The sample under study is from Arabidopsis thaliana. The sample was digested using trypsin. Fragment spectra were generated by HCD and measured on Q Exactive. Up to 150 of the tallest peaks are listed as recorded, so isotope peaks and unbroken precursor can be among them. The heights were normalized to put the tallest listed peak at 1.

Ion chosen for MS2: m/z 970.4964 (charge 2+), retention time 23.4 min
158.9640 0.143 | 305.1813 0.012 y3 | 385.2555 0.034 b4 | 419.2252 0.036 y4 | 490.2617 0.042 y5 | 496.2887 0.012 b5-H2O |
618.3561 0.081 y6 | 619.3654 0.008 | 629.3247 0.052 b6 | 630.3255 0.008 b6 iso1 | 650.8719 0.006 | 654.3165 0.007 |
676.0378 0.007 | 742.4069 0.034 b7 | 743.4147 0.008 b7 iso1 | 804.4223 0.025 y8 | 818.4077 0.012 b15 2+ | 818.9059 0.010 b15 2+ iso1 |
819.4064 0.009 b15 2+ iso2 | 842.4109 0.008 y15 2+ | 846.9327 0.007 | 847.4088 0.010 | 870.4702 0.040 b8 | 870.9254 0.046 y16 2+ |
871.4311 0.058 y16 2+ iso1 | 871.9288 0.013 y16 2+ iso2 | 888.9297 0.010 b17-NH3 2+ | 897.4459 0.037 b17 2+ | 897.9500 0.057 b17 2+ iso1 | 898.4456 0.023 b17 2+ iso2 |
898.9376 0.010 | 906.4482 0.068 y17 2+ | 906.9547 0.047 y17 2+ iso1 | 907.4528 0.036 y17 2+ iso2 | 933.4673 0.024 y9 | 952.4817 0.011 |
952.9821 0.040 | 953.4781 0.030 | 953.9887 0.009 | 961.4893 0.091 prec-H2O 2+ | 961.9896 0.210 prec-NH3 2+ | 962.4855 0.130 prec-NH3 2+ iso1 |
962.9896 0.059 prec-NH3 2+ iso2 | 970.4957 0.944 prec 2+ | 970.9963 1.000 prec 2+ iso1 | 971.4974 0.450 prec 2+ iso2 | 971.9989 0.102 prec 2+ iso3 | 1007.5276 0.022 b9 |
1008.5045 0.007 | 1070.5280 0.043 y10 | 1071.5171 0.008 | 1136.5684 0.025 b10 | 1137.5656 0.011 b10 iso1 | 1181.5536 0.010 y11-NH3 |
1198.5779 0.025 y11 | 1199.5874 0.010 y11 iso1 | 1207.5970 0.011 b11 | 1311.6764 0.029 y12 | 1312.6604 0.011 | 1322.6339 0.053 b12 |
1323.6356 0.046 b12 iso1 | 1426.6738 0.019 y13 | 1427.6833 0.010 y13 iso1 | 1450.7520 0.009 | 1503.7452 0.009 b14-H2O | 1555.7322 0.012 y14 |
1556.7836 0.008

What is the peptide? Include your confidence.
KAGKEDIQHEADKANGTK
Confidence: high